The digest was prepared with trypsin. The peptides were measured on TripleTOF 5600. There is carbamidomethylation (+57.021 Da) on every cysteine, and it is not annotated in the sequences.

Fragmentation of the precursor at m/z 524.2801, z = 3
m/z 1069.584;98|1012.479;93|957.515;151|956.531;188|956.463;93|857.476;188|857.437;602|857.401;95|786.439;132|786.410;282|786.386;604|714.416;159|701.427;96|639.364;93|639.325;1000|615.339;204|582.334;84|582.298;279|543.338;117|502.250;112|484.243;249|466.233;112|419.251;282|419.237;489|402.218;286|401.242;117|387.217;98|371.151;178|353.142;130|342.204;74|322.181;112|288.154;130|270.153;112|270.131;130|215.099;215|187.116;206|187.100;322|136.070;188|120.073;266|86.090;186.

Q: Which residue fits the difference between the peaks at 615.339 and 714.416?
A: The gap comes to 99.077. The residue that fits is valine (V), residue mass 99.068.

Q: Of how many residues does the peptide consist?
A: Length: 14 residues.

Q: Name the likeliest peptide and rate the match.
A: DVSSIIVAFGYPFR
Estimated confidence: near certain
Other possibilities: none

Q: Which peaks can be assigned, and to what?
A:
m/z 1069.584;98 [y9]|1012.479;93 [n/a]|957.515;151 [n/a]|956.531;188 [n/a]|956.463;93 [n/a]|857.476;188 [n/a]|857.437;602 [y7]|857.401;95 [n/a]|786.439;132 [n/a]|786.410;282 [n/a]|786.386;604 [y6]|714.416;159 [b7]|701.427;96 [n/a]|639.364;93 [n/a]|639.325;1000 [y5]|615.339;204 [b6]|582.334;84 [n/a]|582.298;279 [y4]|543.338;117 [n/a]|502.250;112 [b5]|484.243;249 [b5-H2O]|466.233;112 [n/a]|419.251;282 [n/a]|419.237;489 [y3]|402.218;286 [y3-NH3]|401.242;117 [n/a]|387.217;98 [n/a]|371.151;178 [b4-H2O]|353.142;130 [n/a]|342.204;74 [n/a]|322.181;112 [y2]|288.154;130 [SSI internal]|270.153;112 [n/a]|270.131;130 [n/a]|215.099;215 [b2]|187.116;206 [n/a]|187.100;322 [n/a]|136.070;188 [n/a]|120.073;266 [n/a]|86.090;186 [n/a].

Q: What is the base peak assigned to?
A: m/z 639.325 is assigned as y5, that is, the last 5 residues (GYPFR), charge 1+.

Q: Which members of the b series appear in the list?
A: b2, b5, b6 and b7.

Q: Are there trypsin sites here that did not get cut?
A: The peptide contains none.

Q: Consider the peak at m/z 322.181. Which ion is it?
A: Ion: y2. m/z: 322.181. Corresponds to the last 2 residues (FR), charge 1+.